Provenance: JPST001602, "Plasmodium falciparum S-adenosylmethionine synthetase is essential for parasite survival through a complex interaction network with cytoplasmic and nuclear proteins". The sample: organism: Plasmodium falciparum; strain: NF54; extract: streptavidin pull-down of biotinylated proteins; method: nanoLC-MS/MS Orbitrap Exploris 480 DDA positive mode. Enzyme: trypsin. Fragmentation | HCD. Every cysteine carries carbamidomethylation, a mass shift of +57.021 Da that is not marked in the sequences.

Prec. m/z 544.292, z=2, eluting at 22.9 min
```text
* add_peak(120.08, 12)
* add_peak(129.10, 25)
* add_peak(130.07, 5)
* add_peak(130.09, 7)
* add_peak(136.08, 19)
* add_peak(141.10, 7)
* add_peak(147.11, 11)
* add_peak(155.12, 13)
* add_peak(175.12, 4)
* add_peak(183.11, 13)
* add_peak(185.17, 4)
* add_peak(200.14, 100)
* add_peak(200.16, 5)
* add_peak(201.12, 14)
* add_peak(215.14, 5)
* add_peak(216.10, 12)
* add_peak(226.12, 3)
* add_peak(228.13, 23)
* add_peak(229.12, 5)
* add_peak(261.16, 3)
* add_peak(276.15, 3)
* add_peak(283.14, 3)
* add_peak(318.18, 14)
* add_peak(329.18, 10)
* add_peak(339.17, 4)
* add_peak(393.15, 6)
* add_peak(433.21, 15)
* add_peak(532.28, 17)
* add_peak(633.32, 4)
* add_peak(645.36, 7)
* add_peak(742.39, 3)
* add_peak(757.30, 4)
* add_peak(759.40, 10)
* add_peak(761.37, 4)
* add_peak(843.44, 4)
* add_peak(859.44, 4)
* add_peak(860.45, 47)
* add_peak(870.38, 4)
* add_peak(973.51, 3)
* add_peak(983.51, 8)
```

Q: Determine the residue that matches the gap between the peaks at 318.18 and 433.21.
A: The residue mass of aspartate (D) is 115.03, which matches the gap of 115.03.

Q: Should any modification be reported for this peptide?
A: No, none to report.

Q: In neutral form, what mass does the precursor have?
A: Subtract 1.00728 from the m/z and multiply the result by 2: 1086.569 Da.

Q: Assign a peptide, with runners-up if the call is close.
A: NITNIVDGNK
Confidence in the match: high

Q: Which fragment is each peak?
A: 129.10 is y1-H2O; 130.09 is y1-NH3; 147.11 is y1; 200.14 is a2; 215.14 is int IT; 216.10 is int TN; 228.13 is b2; 261.16 is y2; 318.18 is y3; 329.18 is b3; 433.21 is y4; 532.28 is y5; 645.36 is y6; 759.40 is y7; 860.45 is y8

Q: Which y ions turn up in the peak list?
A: y1, y2, y3, y4, y5, y6, y7 and y8.

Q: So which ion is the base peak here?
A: Peak at m/z 200.14, assigned a2: the first 2 residues (NI), charge 1+, minus CO.